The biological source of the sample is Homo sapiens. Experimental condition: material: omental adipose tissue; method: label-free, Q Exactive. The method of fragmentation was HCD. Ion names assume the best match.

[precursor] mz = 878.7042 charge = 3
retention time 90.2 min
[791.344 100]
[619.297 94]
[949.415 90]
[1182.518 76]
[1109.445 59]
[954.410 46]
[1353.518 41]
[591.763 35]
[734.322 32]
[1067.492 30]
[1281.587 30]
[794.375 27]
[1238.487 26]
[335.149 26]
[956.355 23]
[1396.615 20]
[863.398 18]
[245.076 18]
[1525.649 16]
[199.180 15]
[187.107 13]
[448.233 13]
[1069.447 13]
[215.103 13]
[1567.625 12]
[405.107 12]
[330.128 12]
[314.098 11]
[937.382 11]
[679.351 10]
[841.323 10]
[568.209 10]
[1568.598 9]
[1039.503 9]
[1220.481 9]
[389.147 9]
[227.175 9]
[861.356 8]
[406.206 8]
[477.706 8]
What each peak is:
  335.149 y2 +C(cam)R
  448.233 y3 +L
  619.297 y5 +GN
  734.322 y6 +N(deam)
  791.344 y7 +G
  949.415 y9 +AS
  1109.445 y10 +C(cam)
  1238.487 y11 +E
  1353.518 y12 +D
  227.175 b2 +IL
  679.351 b6
  794.375 b7 +D
  954.410 b8 +C(cam)
  477.706 b8(2+)
  1067.492 b9 +I
  1182.518 b10 +D
  591.763 b10(2+)
  1281.587 b11 +V
  1396.615 b12 +D
  1525.649 b13 +E
  861.356 y8-NH3
  1220.481 y11-H2O
  937.382 b8-NH3
  199.180 a2
  1039.503 a9
  187.107 internal DV-CO
  215.103 internal DV
  245.076 internal DE
  330.128 internal DVD
  389.147 internal DC(cam)I
  405.107 internal DEC(cam)
Possible sequences:
1. ILSHNNDC(cam)IDVDEC(cam)ASGN(deam)GNLC(cam)R (99%)
Chemical formula: C102H164N34O42S3
Error: +0.1 ppm
Matched intensity: 89%
Source protein: Fibrillin-1 (FBN1, P35555)
Location: 1921-1943
Species: Homo sapiens
Observed mass: 2633.091 Da
Residues whose order the peaks leave open: S3-N6, A15-S16, G19-N20, C22-R23